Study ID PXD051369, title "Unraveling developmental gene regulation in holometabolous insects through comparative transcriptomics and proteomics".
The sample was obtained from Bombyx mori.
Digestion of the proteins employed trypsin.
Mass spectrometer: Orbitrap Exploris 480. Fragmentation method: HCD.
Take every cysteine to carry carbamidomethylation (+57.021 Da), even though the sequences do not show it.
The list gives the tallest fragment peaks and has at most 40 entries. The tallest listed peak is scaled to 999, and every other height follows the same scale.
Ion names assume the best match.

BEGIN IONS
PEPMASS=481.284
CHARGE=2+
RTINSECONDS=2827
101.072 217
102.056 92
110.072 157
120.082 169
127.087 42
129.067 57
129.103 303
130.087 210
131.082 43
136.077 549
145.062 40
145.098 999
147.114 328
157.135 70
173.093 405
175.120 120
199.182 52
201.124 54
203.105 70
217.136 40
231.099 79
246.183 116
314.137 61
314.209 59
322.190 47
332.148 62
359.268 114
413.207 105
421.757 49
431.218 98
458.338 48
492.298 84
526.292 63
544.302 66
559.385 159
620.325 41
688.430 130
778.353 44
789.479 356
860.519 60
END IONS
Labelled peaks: 102.056 = imm E | 129.103 = y(1)-H2O | 130.087 = y(1)-NH3 | 145.098 = a(2) | 147.114 = y(1) | 173.093 = b(2) | 201.124 = int(TV) | 203.105 = int(TE-CO) | 231.099 = int(TE) | 246.183 = y(2) | 314.137 = int(TET-H2O) | 314.209 = int(TVL) | 332.148 = int(TET) | 359.268 = y(3) | 421.757 = y(8)-H2O^2 | 431.218 = int(TETV) | 458.338 = y(4) | 559.385 = y(5) | 688.430 = y(6) | 789.479 = y(7) | 860.519 = y(8)
Proposed sequence: TATETVLVK
Probability correct: 99%
Alternatives: none
Modified residues: none
Monoisotopic mass: 960.5492 Da
Matched intensity: 66%
Bond coverage: 8 of 8
Protein's organism: Bombyx mori